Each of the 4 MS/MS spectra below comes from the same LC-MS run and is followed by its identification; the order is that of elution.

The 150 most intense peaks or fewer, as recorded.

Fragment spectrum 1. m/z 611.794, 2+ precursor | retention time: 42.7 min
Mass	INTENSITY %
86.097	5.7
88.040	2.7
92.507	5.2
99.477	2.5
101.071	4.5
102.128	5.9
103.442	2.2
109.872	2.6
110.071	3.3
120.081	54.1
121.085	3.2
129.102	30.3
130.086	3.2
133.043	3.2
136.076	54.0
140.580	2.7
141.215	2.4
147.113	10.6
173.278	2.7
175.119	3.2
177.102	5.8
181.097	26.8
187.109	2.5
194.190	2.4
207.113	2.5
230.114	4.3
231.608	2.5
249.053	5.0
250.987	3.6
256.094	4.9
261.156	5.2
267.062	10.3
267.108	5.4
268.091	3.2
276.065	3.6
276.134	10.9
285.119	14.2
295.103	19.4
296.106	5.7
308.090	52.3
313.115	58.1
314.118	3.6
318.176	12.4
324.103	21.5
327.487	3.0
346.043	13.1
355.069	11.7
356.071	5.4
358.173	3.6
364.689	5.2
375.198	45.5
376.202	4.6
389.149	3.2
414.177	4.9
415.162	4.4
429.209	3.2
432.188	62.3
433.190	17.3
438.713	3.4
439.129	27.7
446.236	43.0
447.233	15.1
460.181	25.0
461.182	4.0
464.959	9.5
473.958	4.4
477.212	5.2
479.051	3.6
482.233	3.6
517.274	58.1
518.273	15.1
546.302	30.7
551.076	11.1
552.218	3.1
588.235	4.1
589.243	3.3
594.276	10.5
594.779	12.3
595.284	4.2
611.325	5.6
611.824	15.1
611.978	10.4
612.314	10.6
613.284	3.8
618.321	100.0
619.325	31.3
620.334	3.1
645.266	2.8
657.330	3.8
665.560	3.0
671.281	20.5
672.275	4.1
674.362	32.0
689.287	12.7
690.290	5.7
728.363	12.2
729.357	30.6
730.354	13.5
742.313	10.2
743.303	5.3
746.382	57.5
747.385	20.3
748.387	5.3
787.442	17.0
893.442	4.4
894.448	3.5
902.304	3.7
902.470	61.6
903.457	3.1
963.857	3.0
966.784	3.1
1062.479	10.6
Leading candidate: QGSGFQTAAGGNK [0.99]
Residues whose order the peaks leave open: Q1-G4
Interpreted peaks: 147.113 -> y1 +K, 261.156 -> y2 +N, 318.176 -> y3 +G, 375.198 -> y4 +G, 446.236 -> y5 +A, 517.274 -> y6 +A, 618.321 -> y7 +T, 746.382 -> y8 +Q, 893.442 -> y9 +F, 447.233 -> y9++, 477.212 -> b5, 129.102 -> y1-H2O, 130.086 -> y1-NH3, 358.173 -> y4-NH3, 429.209 -> y5-NH3, 728.363 -> y8-H2O, 729.357 -> y8-NH3, 364.689 -> y8-H2O++, 438.713 -> y9-NH3++, 256.094 -> b3-NH3, 313.115 -> b4-NH3, 460.181 -> b5-NH3, 588.235 -> b6-NH3, 689.287 -> b7-NH3, 101.071 -> a1, 230.114 -> internal QT, 276.134 -> internal FQ, 120.081 -> F immonium, 121.085 -> F immonium isotope, 314.118 -> b4-NH3 isotope, 376.202 -> y4 isotope, 461.182 -> b5-NH3 isotope, 518.273 -> y6 isotope, 619.325 -> y7 isotope, 620.334 -> y7 2nd isotope, 690.290 -> b7-NH3 isotope, 747.385 -> y8 isotope, 748.387 -> y8 2nd isotope, 894.448 -> y9 isotope

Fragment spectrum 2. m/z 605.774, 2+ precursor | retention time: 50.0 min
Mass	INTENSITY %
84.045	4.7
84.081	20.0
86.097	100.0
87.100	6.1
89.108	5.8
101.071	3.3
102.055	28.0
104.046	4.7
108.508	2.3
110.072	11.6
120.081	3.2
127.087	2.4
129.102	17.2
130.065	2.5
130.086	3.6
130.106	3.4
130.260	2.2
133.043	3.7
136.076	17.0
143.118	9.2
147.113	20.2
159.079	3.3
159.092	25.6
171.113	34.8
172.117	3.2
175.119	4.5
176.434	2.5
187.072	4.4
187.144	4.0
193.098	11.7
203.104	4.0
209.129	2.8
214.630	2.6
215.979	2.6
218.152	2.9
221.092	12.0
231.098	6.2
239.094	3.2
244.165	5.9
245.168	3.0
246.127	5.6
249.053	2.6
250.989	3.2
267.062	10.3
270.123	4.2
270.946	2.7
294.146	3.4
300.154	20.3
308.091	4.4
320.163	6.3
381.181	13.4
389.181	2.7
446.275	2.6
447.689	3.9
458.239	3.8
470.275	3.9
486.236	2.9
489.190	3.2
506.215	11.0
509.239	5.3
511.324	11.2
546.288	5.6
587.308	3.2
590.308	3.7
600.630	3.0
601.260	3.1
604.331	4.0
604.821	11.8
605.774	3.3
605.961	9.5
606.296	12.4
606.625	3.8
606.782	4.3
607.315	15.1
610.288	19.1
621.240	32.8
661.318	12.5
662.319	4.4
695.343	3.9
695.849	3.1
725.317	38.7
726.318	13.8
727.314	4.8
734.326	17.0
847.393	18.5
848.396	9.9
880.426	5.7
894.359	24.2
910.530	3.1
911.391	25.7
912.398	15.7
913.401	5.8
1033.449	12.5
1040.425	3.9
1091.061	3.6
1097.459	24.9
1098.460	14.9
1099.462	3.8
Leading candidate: LGEWDTQSM(+15.99)K [0.99]
Residues whose order the peaks leave open: none
Interpreted peaks: 147.113 -> y1 +K, 294.146 -> y2 +M(+15.99), 381.181 -> y3 +S, 509.239 -> y4 +Q, 610.288 -> y5 +T, 725.317 -> y6 +D, 911.391 -> y7 +W, 1040.425 -> y8 +E, 1097.459 -> y9 +G, 171.113 -> b2 +LG, 300.154 -> b3 +E, 486.236 -> b4 +W, 601.260 -> b5 +D, 129.102 -> y1-H2O, 130.086 -> y1-NH3, 546.288 -> y5-CH4SO, 661.318 -> y6-CH4SO, 847.393 -> y7-CH4SO, 894.359 -> y7-NH3, 447.689 -> y7-NH3++, 143.118 -> a2, 458.239 -> a4, 605.774 -> parent++, 187.072 -> internal GE, 84.045 -> E-H2O immonium, 84.081 -> K-NH3 immonium, 86.097 -> L/I immonium, 101.071 -> Q immonium, 102.055 -> E immonium, 159.092 -> W immonium, 87.100 -> L/I immonium isotope, 130.106 -> y1-H2O isotope, 172.117 -> b2 isotope, 662.319 -> y6-CH4SO isotope, 726.318 -> y6 isotope, 848.396 -> y7-CH4SO isotope, 912.398 -> y7 isotope, 913.401 -> y7 2nd isotope, 1098.460 -> y9 isotope, 1099.462 -> y9 2nd isotope

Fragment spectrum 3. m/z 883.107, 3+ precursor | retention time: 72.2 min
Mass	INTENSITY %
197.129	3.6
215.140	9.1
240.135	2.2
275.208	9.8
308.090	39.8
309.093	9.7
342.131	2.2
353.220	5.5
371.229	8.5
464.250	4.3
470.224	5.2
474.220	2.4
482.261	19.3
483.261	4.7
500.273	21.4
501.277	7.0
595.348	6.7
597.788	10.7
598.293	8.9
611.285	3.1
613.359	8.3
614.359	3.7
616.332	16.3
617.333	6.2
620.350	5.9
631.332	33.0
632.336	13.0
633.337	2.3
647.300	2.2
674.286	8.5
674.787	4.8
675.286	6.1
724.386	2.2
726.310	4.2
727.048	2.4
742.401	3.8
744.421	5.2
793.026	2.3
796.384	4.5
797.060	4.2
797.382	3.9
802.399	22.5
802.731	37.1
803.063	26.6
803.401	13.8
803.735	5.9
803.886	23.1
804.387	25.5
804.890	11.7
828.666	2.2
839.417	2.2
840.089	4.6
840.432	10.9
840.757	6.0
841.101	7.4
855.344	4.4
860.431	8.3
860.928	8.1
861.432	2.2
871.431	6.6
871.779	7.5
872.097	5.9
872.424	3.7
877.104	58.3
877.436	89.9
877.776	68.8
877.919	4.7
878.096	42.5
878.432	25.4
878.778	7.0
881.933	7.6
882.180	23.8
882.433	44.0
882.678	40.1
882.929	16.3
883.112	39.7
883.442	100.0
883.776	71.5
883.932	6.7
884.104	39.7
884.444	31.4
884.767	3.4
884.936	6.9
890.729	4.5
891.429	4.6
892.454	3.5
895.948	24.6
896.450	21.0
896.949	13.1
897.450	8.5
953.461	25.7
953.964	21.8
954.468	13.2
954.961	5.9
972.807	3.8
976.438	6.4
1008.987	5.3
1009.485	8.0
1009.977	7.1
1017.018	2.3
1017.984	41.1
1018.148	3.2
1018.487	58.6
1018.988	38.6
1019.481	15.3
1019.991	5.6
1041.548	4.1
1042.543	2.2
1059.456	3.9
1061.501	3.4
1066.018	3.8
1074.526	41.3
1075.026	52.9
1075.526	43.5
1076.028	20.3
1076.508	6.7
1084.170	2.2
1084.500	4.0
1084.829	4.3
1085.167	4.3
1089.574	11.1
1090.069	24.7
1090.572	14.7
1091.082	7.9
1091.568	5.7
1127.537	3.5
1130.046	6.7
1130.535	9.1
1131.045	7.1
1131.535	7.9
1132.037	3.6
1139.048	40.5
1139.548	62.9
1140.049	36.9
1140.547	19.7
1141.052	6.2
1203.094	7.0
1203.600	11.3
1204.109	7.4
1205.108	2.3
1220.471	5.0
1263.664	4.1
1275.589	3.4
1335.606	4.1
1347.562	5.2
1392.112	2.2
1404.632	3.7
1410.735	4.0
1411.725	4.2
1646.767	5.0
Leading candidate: ELKEIEDALPVTDREYDHVYGR [0.90]
Protein: Hemelipoglycoprotein, putative (IscW_ISCW012424, B7QGE3); Taxon: Ixodes scapularis; Residues whose order the peaks leave open: P10-D13, R14-D17, H18-R22
Interpreted peaks: 631.332 -> y5, 597.788 -> y9++, 803.886 -> y13++, 860.431 -> y14++ +L, 895.948 -> y15++ +A, 953.461 -> y16++ +D, 1017.984 -> y17++ +E, 1074.526 -> y18++ +I, 1139.048 -> y19++ +E, 1203.094 -> y20++ +K, 802.399 -> y20+++, 840.089 -> y21+++ +L, 371.229 -> b3 +ELK, 500.273 -> b4 +E, 613.359 -> b5 +I, 742.401 -> b6 +E, 1041.548 -> b9 +DAL, 1008.987 -> b17++, 1066.018 -> y18-NH3++, 1130.046 -> y19-H2O++, 353.220 -> b3-H2O, 482.261 -> b4-H2O, 595.348 -> b5-H2O, 724.386 -> b6-H2O, 839.417 -> b7-H2O, 215.140 -> a2, 877.104 -> parent-H2O+++, 883.112 -> parent+++, 197.129 -> internal PV, 483.261 -> b4-H2O isotope, 501.277 -> b4 isotope, 598.293 -> y9++ isotope, 614.359 -> b5 isotope, 632.336 -> y5 isotope, 633.337 -> y5 2nd isotope, 802.731 -> y20+++ isotope, 803.063 -> y20+++ 2nd isotope, 803.401 -> y20+++ 3rd isotope, 804.387 -> y13++ isotope, 804.890 -> y13++ 2nd isotope, 860.928 -> y14++ isotope, 861.432 -> y14++ 2nd isotope, 877.436 -> parent-H2O+++ isotope, 877.776 -> parent-H2O+++ 2nd isotope, 883.442 -> parent+++ isotope, 883.776 -> parent+++ 2nd isotope, 884.104 -> parent+++ 3rd isotope, 896.450 -> y15++ isotope, 896.949 -> y15++ 2nd isotope, 897.450 -> y15++ 3rd isotope, 953.964 -> y16++ isotope, 954.468 -> y16++ 2nd isotope, 954.961 -> y16++ 3rd isotope, 1009.485 -> b17++ isotope, 1018.487 -> y17++ isotope, 1018.988 -> y17++ 2nd isotope, 1019.481 -> y17++ 3rd isotope, 1042.543 -> b9 isotope, 1075.026 -> y18++ isotope, 1075.526 -> y18++ 2nd isotope, 1076.028 -> y18++ 3rd isotope, 1139.548 -> y19++ isotope, 1140.049 -> y19++ 2nd isotope, 1140.547 -> y19++ 3rd isotope, 1203.600 -> y20++ isotope, 1204.109 -> y20++ 2nd isotope
Probably co-isolated: TDKEHDEGFC(+57.02)KPSIVSHFFNYEIKPEDKK (4+), giving 275.208 -> y2, 474.220 -> b4, 611.285 -> b5, 616.332 -> y5, 726.310 -> b6, 1263.664 -> y10, 1347.562 -> b11, 1410.735 -> y11

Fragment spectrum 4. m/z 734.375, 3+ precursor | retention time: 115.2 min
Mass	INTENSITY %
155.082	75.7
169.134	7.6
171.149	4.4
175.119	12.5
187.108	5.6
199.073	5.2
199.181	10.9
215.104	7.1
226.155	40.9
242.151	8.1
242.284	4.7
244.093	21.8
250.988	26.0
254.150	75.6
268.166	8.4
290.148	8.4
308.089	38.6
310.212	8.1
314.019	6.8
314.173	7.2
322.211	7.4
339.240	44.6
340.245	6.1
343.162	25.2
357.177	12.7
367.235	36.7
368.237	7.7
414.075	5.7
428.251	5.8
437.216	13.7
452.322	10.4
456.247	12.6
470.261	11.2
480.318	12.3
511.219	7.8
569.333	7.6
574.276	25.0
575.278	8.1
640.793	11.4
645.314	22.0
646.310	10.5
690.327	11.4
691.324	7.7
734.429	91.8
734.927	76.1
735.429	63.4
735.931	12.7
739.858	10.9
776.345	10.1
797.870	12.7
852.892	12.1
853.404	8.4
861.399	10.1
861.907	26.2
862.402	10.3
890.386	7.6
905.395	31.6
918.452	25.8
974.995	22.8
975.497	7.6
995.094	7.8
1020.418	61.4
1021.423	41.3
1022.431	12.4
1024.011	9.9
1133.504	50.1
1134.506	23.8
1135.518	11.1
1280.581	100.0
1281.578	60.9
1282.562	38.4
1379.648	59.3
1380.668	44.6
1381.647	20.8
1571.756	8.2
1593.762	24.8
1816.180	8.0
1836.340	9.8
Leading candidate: GPVLIQDVVFLDEMAHFDR [0.99]
Protein: Catalase (A0A4D5RXB2); Taxon: Ixodes scapularis; Residues whose order the peaks leave open: G1-P2
Interpreted peaks: 175.119 -> y1 +R, 290.148 -> y2 +D, 437.216 -> y3 +F, 574.276 -> y4 +H, 645.314 -> y5 +A, 776.345 -> y6 +M, 905.395 -> y7 +E, 1020.418 -> y8 +D, 1133.504 -> y9 +L, 1280.581 -> y10 +F, 640.793 -> y10++, 1379.648 -> y11 +V, 690.327 -> y11++, 739.858 -> y12++ +V, 1593.762 -> y13 +D, 861.399 -> y14++ +Q, 1024.011 -> y17++ +VLI, 155.082 -> b2 +GP, 254.150 -> b3 +V, 367.235 -> b4 +L, 480.318 -> b5 +I, 852.892 -> y14-NH3++, 226.155 -> a3, 339.240 -> a4, 452.322 -> a5, 187.108 -> internal DV-CO, 215.104 -> internal DV, 242.151 -> internal IQ, 244.093 -> internal QD, 310.212 -> internal PVL, 314.173 -> internal DVV, 343.162 -> internal QDV, 357.177 -> internal IQD, 456.247 -> internal IQDV, 470.261 -> internal LIQD, 340.245 -> a4 isotope, 368.237 -> b4 isotope, 575.278 -> y4 isotope, 1021.423 -> y8 isotope, 1022.431 -> y8 2nd isotope, 1134.506 -> y9 isotope, 1135.518 -> y9 2nd isotope, 1281.578 -> y10 isotope

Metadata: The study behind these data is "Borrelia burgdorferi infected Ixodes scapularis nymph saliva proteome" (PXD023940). The study identifies saliva proteins secreted by Ixodes scapularis nymph ticks, uninfected or infected with Borrelia burgdorferi, to find candidates linked to Lyme disease transmission. Saliva was collected non-invasively from unfed nymphs, from nymphs fed on rabbits every 12 h through 72 h, and from replete-fed nymphs. Each time point was analysed by LC-MS/MS in triplicate. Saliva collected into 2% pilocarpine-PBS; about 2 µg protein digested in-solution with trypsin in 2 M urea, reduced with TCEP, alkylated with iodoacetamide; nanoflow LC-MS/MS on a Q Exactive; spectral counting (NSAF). Recorded for this sample: organism: Ixodes scapularis; material: saliva. The digestion used trypsin. Run on Q Exactive.